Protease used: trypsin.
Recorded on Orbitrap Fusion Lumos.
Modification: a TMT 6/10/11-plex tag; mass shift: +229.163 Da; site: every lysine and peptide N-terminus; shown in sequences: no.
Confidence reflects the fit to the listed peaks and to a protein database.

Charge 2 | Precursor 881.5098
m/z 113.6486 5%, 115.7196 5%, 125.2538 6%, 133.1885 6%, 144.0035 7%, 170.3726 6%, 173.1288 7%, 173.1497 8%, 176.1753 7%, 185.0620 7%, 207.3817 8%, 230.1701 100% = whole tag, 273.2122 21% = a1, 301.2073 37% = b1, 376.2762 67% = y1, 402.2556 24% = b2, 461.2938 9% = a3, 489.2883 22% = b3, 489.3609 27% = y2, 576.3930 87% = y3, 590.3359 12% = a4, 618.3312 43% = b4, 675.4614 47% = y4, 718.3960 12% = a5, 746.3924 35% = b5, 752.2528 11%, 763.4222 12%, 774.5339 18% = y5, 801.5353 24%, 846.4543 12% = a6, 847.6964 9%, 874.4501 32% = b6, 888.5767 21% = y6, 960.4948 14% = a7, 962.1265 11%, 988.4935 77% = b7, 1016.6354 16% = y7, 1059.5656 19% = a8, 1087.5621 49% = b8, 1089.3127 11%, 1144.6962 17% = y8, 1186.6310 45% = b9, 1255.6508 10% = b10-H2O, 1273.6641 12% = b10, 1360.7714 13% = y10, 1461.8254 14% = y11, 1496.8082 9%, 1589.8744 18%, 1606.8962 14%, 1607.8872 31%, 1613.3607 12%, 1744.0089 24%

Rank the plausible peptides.
ATSEQQNVVSLK
Chance of being right: 0.99

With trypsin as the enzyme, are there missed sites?
Missed sites: 0.

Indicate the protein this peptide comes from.
RING-type E3 ubiquitin transferase (TRIM25, A0A8C0MWK7), residues 427 to 438; it is shared, with other genes numbering 1.

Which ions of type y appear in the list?
y1, y2, y3, y4, y5, y6, y7, y8, y10 and y11.